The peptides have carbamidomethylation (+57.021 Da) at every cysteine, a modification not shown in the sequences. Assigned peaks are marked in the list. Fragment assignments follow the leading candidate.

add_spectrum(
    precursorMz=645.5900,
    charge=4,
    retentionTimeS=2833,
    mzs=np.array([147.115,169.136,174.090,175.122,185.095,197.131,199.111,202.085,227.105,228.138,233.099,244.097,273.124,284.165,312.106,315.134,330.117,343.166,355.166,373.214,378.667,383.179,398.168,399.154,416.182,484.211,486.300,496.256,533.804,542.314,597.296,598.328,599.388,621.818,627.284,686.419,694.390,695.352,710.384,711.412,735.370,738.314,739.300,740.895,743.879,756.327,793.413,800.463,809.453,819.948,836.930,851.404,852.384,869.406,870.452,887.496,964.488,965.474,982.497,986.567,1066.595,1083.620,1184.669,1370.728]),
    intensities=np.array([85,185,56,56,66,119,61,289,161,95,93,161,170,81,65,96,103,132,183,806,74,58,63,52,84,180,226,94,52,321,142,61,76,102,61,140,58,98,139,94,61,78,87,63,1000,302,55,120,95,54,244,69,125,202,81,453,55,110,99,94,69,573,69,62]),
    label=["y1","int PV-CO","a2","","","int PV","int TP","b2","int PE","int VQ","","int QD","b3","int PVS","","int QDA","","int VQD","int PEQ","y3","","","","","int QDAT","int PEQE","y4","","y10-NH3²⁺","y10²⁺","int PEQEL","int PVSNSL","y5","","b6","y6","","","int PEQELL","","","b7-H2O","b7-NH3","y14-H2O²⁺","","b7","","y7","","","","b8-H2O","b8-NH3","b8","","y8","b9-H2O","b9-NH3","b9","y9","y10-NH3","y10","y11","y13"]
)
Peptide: NSAPEQELLVQDATPVSNSLLPEK [high]
Chemical formula: C111H183N29O41
Matched intensity: 72%
Cleavages seen: 17 of 23
Protein's organism: Homo sapiens
Order taken from the database: N1-S2, P4-Q6, V10-Q11, D12-A13, P22-E23

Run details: The sample comes from Homo sapiens. Proteolysis was carried out with trypsin. Fragmented using HCD.